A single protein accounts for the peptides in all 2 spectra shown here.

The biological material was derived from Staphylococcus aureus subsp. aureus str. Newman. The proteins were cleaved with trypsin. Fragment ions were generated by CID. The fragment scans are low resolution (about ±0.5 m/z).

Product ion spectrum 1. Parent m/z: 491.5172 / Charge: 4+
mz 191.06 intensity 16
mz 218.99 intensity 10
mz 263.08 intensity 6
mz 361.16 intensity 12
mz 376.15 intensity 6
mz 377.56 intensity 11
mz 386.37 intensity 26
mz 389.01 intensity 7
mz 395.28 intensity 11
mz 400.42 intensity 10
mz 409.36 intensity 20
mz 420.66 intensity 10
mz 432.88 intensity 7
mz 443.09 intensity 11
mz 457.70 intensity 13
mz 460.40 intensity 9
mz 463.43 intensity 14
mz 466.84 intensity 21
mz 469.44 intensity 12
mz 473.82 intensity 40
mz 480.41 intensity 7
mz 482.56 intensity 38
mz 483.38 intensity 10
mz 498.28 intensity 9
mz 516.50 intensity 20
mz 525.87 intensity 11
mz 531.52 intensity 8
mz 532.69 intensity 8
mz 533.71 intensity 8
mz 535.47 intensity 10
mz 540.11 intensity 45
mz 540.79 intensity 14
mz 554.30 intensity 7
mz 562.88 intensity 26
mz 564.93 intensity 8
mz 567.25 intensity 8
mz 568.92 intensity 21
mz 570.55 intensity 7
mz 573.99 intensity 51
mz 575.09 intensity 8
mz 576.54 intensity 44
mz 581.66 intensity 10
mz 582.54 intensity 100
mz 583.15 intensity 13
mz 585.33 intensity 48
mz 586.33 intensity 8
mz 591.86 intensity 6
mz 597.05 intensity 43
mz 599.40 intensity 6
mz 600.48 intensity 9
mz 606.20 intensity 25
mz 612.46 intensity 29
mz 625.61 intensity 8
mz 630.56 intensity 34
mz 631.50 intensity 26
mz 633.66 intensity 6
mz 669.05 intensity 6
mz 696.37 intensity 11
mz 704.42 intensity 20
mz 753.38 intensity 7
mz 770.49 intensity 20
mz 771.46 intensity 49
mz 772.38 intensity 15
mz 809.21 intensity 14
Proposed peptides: {"AFKNDKIDFIWSHTLK": 0.99}
Identified fragments: 361.16 -> y3, 498.28 -> y4, 585.33 -> y5, 771.46 -> y6, 386.37 -> y6^2+, 516.50 -> y8^2+, 573.99 -> y9^2+, 630.56 -> y10^2+, 809.21 -> y13^2+, 582.54 -> y14^3+, 218.99 -> b2, 704.42 -> b6, 409.36 -> b7^2+, 466.84 -> b8^2+, 597.05 -> b10^2+, 568.92 -> b14^3+, 480.41 -> y4-18, 753.38 -> y6-18, 564.93 -> y9-18^2+, 191.06 -> a2, 540.11 -> b9^2+ or y13^3+, 576.54 -> b5 or y14-18^3+, 586.33 -> y5 13C, 772.38 -> y6 13C

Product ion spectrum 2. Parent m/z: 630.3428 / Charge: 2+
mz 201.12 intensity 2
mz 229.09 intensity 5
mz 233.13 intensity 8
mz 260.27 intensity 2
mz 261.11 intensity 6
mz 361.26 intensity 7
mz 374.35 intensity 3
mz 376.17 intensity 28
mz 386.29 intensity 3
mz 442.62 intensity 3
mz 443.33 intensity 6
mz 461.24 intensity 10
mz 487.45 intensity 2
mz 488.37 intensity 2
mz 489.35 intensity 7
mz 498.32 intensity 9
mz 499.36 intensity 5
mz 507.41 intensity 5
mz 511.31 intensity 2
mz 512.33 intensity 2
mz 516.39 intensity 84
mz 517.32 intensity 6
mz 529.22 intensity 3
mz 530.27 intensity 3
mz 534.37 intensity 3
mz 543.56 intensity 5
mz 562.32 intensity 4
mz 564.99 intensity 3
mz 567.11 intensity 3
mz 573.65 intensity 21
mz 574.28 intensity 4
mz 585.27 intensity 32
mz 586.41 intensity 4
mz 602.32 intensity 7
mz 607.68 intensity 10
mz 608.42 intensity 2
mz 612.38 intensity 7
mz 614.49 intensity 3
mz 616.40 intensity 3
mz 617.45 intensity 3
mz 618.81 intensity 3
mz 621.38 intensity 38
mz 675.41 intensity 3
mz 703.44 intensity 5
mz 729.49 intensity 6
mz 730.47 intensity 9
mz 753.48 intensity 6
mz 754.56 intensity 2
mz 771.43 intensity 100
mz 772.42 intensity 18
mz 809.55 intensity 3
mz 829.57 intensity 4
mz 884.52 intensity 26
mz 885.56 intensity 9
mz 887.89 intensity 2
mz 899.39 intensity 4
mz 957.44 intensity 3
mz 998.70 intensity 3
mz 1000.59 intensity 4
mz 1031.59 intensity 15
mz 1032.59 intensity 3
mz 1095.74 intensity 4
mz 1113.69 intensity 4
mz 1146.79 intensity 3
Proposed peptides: {"IDFIWSHTLK": 0.99}
Identified fragments: 260.27 -> y2, 361.26 -> y3, 498.32 -> y4, 585.27 -> y5, 771.43 -> y6, 386.29 -> y6^2+, 884.52 -> y7, 1031.59 -> y8, 516.39 -> y8^2+, 573.65 -> y9^2+, 229.09 -> b2, 376.17 -> b3, 489.35 -> b4, 675.41 -> b5, 899.39 -> b7, 1000.59 -> b8, 1113.69 -> b9, 753.48 -> y6-18, 201.12 -> a2, 461.24 -> a4, 621.38 -> p-18^2+, 586.41 -> y5 13C, 754.56 -> y6-18 13C, 772.42 -> y6 13C, 885.56 -> y7 13C, 1032.59 -> y8 13C

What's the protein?
Thioredoxin reductase (trxB, P66010).

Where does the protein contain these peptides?
AFKNDKIDFIWSHTLK (189-204), IDFIWSHTLK (195-204).

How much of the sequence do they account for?
Coverage: 16 of 311 residues, 5%.